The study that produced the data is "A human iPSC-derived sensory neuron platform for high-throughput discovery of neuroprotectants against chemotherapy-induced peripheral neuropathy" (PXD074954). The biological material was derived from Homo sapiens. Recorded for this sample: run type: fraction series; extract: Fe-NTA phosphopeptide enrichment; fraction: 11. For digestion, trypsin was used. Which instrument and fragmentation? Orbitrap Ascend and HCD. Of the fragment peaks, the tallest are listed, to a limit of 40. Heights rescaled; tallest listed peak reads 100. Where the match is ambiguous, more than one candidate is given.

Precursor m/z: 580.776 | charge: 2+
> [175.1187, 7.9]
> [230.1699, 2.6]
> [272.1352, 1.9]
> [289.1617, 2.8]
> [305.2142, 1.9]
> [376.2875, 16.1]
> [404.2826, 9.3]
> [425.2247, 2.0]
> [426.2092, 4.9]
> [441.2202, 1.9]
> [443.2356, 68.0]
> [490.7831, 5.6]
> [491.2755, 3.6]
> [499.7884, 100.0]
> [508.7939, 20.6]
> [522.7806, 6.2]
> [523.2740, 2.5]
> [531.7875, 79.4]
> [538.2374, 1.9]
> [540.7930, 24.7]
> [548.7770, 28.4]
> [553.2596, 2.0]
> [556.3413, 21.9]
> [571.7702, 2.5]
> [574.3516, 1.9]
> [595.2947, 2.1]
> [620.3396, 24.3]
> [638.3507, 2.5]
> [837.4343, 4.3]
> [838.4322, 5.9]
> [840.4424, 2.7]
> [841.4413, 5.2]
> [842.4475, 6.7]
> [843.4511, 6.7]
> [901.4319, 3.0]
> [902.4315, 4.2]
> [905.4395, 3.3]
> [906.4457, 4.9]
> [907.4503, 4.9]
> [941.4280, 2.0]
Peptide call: [+304.2071]-VM[+15.9949]S[+79.9663]PGNR 99%
PTMs: a TMTpro tag on the N-terminus, oxidation on M2 and phosphorylation on S3 | Molecular formula: C38[13C]7H79N12[15N]2O17PS | Monoisotopic mass: 1159.5381 Da | Bond coverage: 4 of 6 | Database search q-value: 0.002 | Species: Homo sapiens | Specificity: one end was not made by the enzyme | Order taken from the database: M2-S3, P4-G5
Fragment assignments: y1 (175.1187) | y2-NH3 (272.1352) | y2 (289.1617) | cleaved tag (305.2142) | a1 (376.2875) | b1 (404.2826) | y4-H2O (425.2247) | y4-NH3 (426.2092) | y4 (443.2356) | precursor-H3PO4 2+ (531.7875) | precursor-CH4SO 2+ (548.7770) | precursor-H2O 2+ (571.7702) | b3-H3PO4 (620.3396)